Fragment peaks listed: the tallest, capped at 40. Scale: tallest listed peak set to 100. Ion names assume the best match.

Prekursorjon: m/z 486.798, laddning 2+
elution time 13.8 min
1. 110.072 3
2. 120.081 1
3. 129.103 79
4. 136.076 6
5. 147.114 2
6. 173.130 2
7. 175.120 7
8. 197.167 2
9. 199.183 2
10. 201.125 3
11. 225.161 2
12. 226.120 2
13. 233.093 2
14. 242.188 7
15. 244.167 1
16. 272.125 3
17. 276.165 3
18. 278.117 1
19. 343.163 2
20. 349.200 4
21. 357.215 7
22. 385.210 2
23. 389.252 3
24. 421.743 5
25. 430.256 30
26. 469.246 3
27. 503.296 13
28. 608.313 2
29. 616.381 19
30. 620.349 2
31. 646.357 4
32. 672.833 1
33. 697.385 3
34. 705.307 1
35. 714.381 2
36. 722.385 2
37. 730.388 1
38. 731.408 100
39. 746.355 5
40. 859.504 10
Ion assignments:
  175.120 y1
  225.161 b2-17
  242.188 b2
  276.165 y2
  343.163 int(DIN)
  357.215 b3
  389.252 y3
  421.743 y7-17^2+
  430.256 y7^2+
  503.296 y4
  616.381 y5
  714.381 y6-17
  731.408 y6
  859.504 y7
Proposed sequence: LKDINITR
Reliability: confident
Alternatives: nothing close
Calculated mass: 971.5764 Da
Intensity explained: 60%
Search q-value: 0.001
Protein: DNA-binding transcriptional regulator, LysR family (SAMN02745219_01473, A0A1M6FHP0)
Location: 259-266
Precursor neutral mass: 971.581 Da

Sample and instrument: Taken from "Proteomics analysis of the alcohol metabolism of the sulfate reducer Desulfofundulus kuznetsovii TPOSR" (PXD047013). Sample species: Desulfofundulus sp. TPOSR. enzyme=trypsin. For these measurements the instrument was Orbitrap Exploris 480 and fragmentation was done by HCD.